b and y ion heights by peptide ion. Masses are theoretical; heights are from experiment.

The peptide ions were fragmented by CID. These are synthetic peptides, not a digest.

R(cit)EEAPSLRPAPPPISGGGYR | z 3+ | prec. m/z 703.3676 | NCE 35
287.135 10 b2+
403.711 10 y8++
416.178 10 b3+
452.225 60 y4+
470.746 40 b8++
487.215 20 b4+
500.764 380 y10++
509.247 20 y5+
554.791 20 b10++
584.809 40 y12++
596.279 40 y6+
662.860 60 y13++
719.402 20 y14++
762.918 30 y15++
806.416 60 y8+
811.444 999 y16++
846.963 200 y17++
903.468 70 y9+
911.484 270 y18++
976.005 50 y19++
1000.521 50 y10+
1108.575 20 b10+
1168.611 20 y12+

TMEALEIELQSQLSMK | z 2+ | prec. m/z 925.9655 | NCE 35
278.153 50 y2+
362.138 20 b3+
365.185 430 y3+
433.175 40 b4+
478.269 210 y4+
546.259 90 b5+
588.818 50 y10++
606.328 260 y5+
653.340 10 y11++
675.302 250 b6+
693.360 999 y6+
788.386 320 b7+
809.921 50 y14++
821.419 559 y7+
875.442 50 y15++
917.428 589 b8+
934.503 340 y8+
1030.513 410 b9+
1063.545 689 y9+
1158.571 589 b10+
1176.629 310 y10+
1245.603 200 b11+
1305.672 260 y11+
1373.662 200 b12+
1418.756 90 y12+
1486.746 549 b13+
1489.793 40 y13+
1573.778 190 b14+
1704.818 60 b15+

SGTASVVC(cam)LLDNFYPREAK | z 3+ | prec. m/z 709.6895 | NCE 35
218.150 20 y2+
246.108 20 b3+
300.677 20 y5++
317.146 20 b4+
382.208 10 y6++
503.294 30 y4+
512.764 70 y8++
570.278 70 y9++
600.346 20 y5+
602.314 20 b7+
626.820 20 y10++
763.410 260 y6+
862.445 160 y14++
875.429 10 b9+
905.961 999 y15++
941.480 589 y16++
955.459 20 b17++
990.978 10 b18++
992.004 120 y17++
1020.515 20 y18++
1024.521 10 y8+

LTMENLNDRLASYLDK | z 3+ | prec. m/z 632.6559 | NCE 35
215.139 40 b2+
475.222 10 b4+
589.265 10 b5+
597.809 60 y10++
600.806 10 b10++
625.319 20 y5+
654.351 30 y11++
696.356 20 y6+
711.373 120 y12++
775.894 200 y13++
841.414 999 y14++
875.427 10 b15++
891.938 210 y15++

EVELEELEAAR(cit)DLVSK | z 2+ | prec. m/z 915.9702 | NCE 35
333.213 250 y3+
358.161 60 b3+
446.297 130 y4+
471.245 100 b4+
561.324 799 y5+
600.288 150 b5+
616.330 10 y11++
693.325 30 b12++
718.409 759 y6+
729.330 280 b6+
737.393 30 y13++
789.446 779 y7+
799.401 30 b14++
801.915 100 y14++
842.414 619 b7+
851.449 20 y15++
860.484 829 y8+
971.457 579 b8+
989.526 699 y9+
1042.494 849 b9+
1102.610 330 y10+
1113.531 999 b10+
1231.653 370 y11+
1270.616 110 b11+
1360.695 190 y12+
1385.643 110 b12+
1473.780 100 y13+
1498.727 380 b13+
1597.796 759 b14+
1602.822 30 y14+
1684.828 70 b15+

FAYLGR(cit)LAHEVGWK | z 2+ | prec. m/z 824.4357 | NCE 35
333.192 70 y2+
382.176 290 b3+
390.214 370 y3+
470.256 30 y8++
489.282 350 y4+
495.260 120 b4+
552.282 90 b5+
577.309 90 y10++
580.298 60 b10++
618.325 420 y5+
629.833 50 b11++
633.851 200 y11++
658.343 90 b12++
709.367 40 b6+
715.383 500 y12++
751.383 80 b13++
755.383 609 y6+
893.488 30 b8+
939.505 999 y8+
1030.547 200 b9+
1096.590 80 y9+
1153.611 330 y10+
1159.589 210 b10+
1258.658 300 b11+
1266.695 50 y11+
1315.679 150 b12+
1501.759 190 b13+

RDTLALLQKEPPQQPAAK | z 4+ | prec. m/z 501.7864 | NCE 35
243.637 20 b4++
257.653 10 y5++
279.156 50 b5++
289.187 20 y3+
321.682 30 y6++
335.698 160 b6++
347.213 10 b9+++
370.208 70 y7++
373.183 20 b3+
386.240 390 y4+
390.228 20 b10+++
392.240 699 b7++
407.891 90 y11+++
418.735 280 y8++
422.579 40 b11+++
445.586 460 y12+++
454.930 60 b12+++
456.269 110 b8++
483.256 639 y9++
486.267 140 b4+
497.616 20 b13+++
514.298 160 y5+
520.317 50 b9++
540.302 320 b14+++
547.304 470 y10++
557.304 500 b5+
584.838 300 b10++
596.332 30 b16+++
611.333 999 y11++
616.679 20 y17+++
620.011 30 b17+++
633.364 100 b11++
642.357 60 y6+
667.875 470 y12++
670.388 639 b6+
681.891 10 b12++
724.417 100 y13++
739.410 50 y7+
745.920 60 b13++
759.936 30 y14++
783.472 70 b7+
809.949 30 b14++
836.462 60 y8+
911.531 20 b8+

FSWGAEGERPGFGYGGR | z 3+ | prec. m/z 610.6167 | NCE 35
235.108 70 b2+
405.698 50 y8++
421.187 20 b3+
478.208 20 b4+
483.749 130 y9++
509.247 30 y5+
510.730 90 b9++
548.270 40 y10++
549.246 80 b5+
559.257 10 b10++
576.781 490 y11++
587.767 10 b11++
641.302 260 y12++
656.315 10 y6+
661.302 40 b12++
676.821 370 y13++
678.288 70 b6+
705.331 889 y14++
735.310 20 b7+
798.371 999 y15++
799.855 150 b15++
810.389 70 y8+
841.887 200 y16++
864.352 20 b8+
1020.453 10 b9+

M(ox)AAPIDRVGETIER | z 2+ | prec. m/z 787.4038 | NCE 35
290.117 40 b3+
304.162 30 y2+
386.195 10 b7++
387.170 20 b4+
417.246 30 y3+
464.239 20 b9++
480.267 999 y8++
500.254 30 b5+
518.293 410 y4+
528.761 20 b10++
537.781 30 y9++
579.285 30 b11++
594.323 20 y10++
615.281 110 b6+
635.827 50 b12++
642.849 170 y11++
647.336 20 y5+
678.367 160 y12++
700.348 50 b13++
704.357 130 y6+
713.886 100 y13++
771.382 100 b7+
803.426 150 y7+
870.450 50 b8+
927.472 20 b9+
959.527 330 y8+
1056.514 250 b10+
1074.554 20 y9+
1157.562 20 b11+
1270.646 40 b12+
1399.689 190 b13+
1426.765 10 y13+

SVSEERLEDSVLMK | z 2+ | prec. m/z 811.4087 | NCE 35
278.153 110 y2+
391.237 120 y3+
403.182 10 b4+
490.306 50 y4+
532.225 30 b5+
545.800 50 y9++
566.759 60 b10++
577.338 739 y5+
610.321 150 y10++
616.294 30 b11++
672.836 30 b12++
674.842 20 y11++
688.326 50 b6+
692.365 110 y6+
718.359 100 y12++
738.356 30 b13++
767.893 40 y13++
801.410 40 b7+
821.407 20 y7+
930.453 140 b8+
934.491 50 y8+
1045.480 999 b9+
1090.593 50 y9+
1132.512 80 b10+
1219.635 20 y10+
1231.580 350 b11+
1344.664 450 b12+
1435.710 20 y12+
1475.705 250 b13+

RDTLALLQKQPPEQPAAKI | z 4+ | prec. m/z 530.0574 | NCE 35
187.095 20 b3++
243.637 10 b4++
250.166 150 y5++
260.197 20 y2+
279.156 10 b5++
314.195 20 y6++
331.234 10 y3+
335.698 110 b6++
378.716 50 y7++
389.900 20 b10+++
392.240 400 b7++
402.271 30 y4+
402.900 20 y11+++
422.251 40 b11+++
427.243 20 y8++
445.586 70 y12+++
454.602 30 b12+++
456.269 80 b8++
475.769 180 y9++
483.280 120 y13+++
486.267 70 b4+
497.616 330 b13+++
499.324 999 y5+
520.317 300 b9++
539.798 20 y10++
540.302 280 b14+++
557.304 170 b5+
572.653 30 b15+++
584.346 490 b10++
596.332 30 b16+++
603.846 80 y11++
616.031 10 y17+++
620.011 50 b17+++
627.382 110 y6+
632.872 70 b11++
654.374 10 y18+++
662.709 50 b18+++
667.875 509 y12++
670.388 420 b6+
681.399 10 b12++
724.417 160 y13++
745.920 270 b13++
756.425 20 y7+
780.959 20 y14++
783.472 90 b7+
809.949 270 b14++
853.478 10 y8+
911.531 50 b8+
929.513 30 b17++
1039.626 10 b9+

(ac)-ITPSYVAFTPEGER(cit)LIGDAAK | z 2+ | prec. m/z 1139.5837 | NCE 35
404.214 30 y4+
441.234 30 b4+
461.235 170 y5+
574.320 50 y6+
604.298 100 b5+
703.366 230 b6+
774.403 320 b7+
844.489 40 y8+
921.472 320 b8+
973.531 40 y9+
1011.513 380 y19++
1022.519 310 b9+
1031.012 240 b19++
1062.036 480 y20++
1066.531 30 b20++
1119.572 30 b10+
1248.615 30 b11+
1256.648 999 y12+
1357.696 739 y13+
1504.764 130 y14+
1575.801 220 y15+
1674.870 40 y16+
1817.932 50 b16+

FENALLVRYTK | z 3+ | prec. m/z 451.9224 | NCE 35
277.118 120 b2+
390.242 20 y6++
391.161 10 b3+
446.784 30 y7++
482.303 70 y8++
539.324 999 y9++
603.846 250 y10++
666.393 10 y5+